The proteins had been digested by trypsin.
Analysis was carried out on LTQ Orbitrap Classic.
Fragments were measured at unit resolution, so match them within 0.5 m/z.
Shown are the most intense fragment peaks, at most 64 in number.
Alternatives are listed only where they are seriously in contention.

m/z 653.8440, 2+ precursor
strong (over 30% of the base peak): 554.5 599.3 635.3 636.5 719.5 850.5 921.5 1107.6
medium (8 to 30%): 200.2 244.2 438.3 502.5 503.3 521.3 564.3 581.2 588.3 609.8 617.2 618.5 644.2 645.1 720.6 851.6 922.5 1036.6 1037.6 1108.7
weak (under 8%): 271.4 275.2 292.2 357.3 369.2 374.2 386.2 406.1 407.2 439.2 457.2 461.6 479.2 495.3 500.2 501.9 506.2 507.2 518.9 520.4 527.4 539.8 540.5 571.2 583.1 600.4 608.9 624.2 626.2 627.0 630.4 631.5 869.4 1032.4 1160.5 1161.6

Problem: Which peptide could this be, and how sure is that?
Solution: {"AQADAMAPIYKK": 0.99}

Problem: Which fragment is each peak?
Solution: y2 +KK (275.2); y3 +Y (438.3); y6 +API (719.5); y7 +M (850.5); y8 +A (921.5); y9 +D (1036.6); y9++ (518.9); y10 +A (1107.6); y10++ (554.5); y11++ +Q (618.5); b2 +AQ (200.2); b4 +AD (386.2); b5 +A (457.2); b6 +M (588.3); b9 +API (869.4); b10 +Y (1032.4); b11 +K (1160.5); y5-H2O (630.4); b4-NH3 (369.2); b6-NH3 (571.2); prec-H2O++ (645.1); y6 13C (720.6); y7 13C (851.6); y8 13C (922.5); y9 13C (1037.6); y10 13C (1108.7); b11 13C (1161.6)